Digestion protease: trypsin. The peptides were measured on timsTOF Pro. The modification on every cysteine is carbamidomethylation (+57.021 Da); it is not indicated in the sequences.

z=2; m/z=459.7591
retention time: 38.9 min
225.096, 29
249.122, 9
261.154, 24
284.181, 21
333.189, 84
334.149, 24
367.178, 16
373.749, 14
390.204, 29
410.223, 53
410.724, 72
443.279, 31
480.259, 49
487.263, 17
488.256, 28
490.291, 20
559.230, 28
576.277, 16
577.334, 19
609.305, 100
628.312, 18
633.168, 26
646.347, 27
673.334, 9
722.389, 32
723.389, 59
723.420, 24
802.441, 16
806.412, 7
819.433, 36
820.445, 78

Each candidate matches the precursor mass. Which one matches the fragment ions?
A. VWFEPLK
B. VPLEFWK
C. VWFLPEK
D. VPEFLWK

B, i.e. VPLEFWK.

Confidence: very high, 99%
Explained peaks:
  609.305 y(4)
  333.189 y(2)
  410.223 y(6)²⁺
  480.259 y(3)
  819.433 y(6)
  722.389 y(5)
  390.204 int(LEF)
  576.277 int(LEFW)
  673.334 int(PLEFW)